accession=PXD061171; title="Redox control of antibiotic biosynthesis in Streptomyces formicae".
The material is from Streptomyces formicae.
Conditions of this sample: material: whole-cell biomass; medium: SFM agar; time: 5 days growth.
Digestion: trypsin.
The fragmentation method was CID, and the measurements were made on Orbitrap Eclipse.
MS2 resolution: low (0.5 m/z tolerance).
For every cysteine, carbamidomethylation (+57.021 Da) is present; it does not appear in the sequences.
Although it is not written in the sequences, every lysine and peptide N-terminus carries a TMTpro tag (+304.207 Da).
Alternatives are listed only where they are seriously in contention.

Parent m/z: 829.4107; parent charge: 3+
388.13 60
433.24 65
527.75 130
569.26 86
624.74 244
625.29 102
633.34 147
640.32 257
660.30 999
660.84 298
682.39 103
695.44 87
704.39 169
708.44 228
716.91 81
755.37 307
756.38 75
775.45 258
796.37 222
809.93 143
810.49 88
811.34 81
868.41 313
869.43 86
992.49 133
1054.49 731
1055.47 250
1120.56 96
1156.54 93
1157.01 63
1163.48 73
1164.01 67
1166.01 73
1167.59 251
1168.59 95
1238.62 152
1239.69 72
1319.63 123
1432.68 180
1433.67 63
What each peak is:
* 660.30 = b_10++
* 1054.49 = y_8
* 868.41 = y_7
* 755.37 = y_6
* 775.45 = b_5
* 640.32 = y_5
* 1167.59 = y_9
* 1055.47 = y_8 iso1
* 624.74 = b_9++
* 1432.68 = b_11
* 704.39 = b_4
* 1238.62 = y_10
* 633.34 = b_3
* 809.93 = b_12++
* 992.49 = b_7
* 527.75 = y_8++
* 1319.63 = b_10
* 1120.56 = b_8
* 1168.59 = y_9 iso1
* 1156.54 = b_18++
* 869.43 = y_7 iso1
* 569.26 = y_4
* 716.91 = b_11++
* 756.38 = y_6 iso1
* 1239.69 = y_10 iso1
* 433.24 = b_1
* 1433.67 = b_11 iso1
* 388.13 = b_5++
Top hit: QAEAAGCQQAIWLDAQEHR
Assignment confidence: confident
Mods: only the fixed ones; Monoisotopic mass: 2485.2093 Da; Source protein: Branched-chain-amino-acid aminotransferase (KY5_0495, A0A291Q1W0); Species: Streptomyces formicae; Measured neutral mass: 2485.210 Da; Residues whose order the peaks leave open: A2-E3, G6-C7, Q16-H18